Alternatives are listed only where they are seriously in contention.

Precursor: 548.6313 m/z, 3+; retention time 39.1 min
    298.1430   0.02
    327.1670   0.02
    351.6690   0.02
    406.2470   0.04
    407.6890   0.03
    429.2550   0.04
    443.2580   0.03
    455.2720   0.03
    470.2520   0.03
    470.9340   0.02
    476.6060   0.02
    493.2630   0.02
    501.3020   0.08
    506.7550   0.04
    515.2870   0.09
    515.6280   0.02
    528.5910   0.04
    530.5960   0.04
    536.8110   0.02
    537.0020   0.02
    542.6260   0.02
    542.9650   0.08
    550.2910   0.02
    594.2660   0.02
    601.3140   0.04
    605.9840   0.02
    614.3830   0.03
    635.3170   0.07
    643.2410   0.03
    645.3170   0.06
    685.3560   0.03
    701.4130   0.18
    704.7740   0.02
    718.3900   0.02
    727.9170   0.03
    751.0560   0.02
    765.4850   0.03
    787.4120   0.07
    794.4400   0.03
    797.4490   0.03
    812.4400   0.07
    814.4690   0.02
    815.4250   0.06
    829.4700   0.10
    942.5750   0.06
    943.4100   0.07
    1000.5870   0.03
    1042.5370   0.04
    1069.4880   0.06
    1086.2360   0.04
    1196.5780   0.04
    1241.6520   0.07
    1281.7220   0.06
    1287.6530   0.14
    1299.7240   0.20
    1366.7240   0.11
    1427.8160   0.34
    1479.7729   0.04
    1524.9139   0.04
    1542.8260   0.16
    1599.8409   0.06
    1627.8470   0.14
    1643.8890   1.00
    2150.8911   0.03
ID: TDKDGKGIQSLGSPIK (very high)
Modifications: none; Elemental formula: C70H122N20O25; Calculated mass: 1642.8890 Da; Precursor error: -10.3 ppm; Explained intensity: 63%; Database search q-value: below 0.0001; Neutral mass: 1642.872 Da; Residues whose order the peaks leave open: D4-K6, G12-S13, P14-K16
Peaks accounted for:
- 1643.89: precursor+
- 1427.82: y14+
- 1299.72: y13+
- 701.41: y7+
- 1542.83: y15+
- 1287.65: b13+
- 829.47: y8+
- 542.97: precursor-NH3+++
- 501.30: y5+
- 635.32: b13-H2O++
- 812.44: y8-NH3+
- 645.32: b6+
- 1281.72: y13-H2O+
- 815.43: b8+
- 942.58: y9+
- 506.76: b10-H2O++
- 1479.77: b15-H2O+
- 614.38: y6+
- 542.63: precursor-H2O+++
- 327.17: b3-H2O+
- 351.67: b7++

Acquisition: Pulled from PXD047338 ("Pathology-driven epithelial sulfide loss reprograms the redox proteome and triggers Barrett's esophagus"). The sample was prepared from Homo sapiens. Biopsies lysed in HEN buffer with NBF-Cl; persulfidated proteins enriched (dimedone-based switch) or total proteome after methanol/chloroform precipitation; trypsin digestion, HLB desalting; nanoLC C18 gradient, timsTOF Pro 2 PASEF DDA; PEAKS Online. The sample: material: esophageal biopsy. Protein digestion was performed with trypsin. These spectra were measured on timsTOF Pro 2.